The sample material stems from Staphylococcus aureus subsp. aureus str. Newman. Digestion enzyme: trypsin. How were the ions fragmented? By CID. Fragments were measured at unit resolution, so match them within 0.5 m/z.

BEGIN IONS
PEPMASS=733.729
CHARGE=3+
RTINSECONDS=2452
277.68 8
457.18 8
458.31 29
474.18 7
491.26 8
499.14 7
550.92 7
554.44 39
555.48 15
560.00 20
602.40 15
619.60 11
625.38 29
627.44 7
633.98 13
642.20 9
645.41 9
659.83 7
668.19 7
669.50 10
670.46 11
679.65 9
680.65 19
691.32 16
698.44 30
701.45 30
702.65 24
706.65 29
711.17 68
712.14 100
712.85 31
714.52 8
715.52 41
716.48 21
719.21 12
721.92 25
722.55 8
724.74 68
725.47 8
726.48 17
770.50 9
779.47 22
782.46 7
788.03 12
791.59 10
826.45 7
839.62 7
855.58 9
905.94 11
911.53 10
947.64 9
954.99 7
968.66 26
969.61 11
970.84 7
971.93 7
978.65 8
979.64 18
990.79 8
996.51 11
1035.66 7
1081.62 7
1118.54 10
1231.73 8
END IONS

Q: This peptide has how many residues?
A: Length: 21 residues.

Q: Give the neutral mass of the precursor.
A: It comes to 2198.165 Da, via (m/z − 1.00728) × 3.

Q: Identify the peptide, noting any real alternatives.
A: (cam)-ANM(ox)TKPVVGFIGGQTAPPGKR - strong, 85% / anything else - very weak, 15%

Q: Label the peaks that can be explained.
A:
- y4+, 457.18
- b4-NH3+, 474.18
- b4+, 491.26
- b10-H2O++, 550.92
- y5+, 554.44
- y5+ iso1, 555.48
- b10++, 560.00
- b5-NH3+, 602.40
- y6+, 625.38
- y20+++, 691.32
- b6-H2O+, 698.44
- y7+, 726.48
- b15++, 788.03
- y18++, 905.94
- y9+, 911.53
- y10+, 968.66
- y10+ iso1, 969.61
- y11+, 1081.62
- b10+, 1118.54
- b11+, 1231.73

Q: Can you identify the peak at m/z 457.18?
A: The annotation at m/z 457.18 is y4+, which stands for the last 4 residues (PGKR), charge 1+.

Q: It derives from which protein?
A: Succinate--CoA ligase [ADP-forming] subunit alpha (sucD, P66866), residues 224 to 244.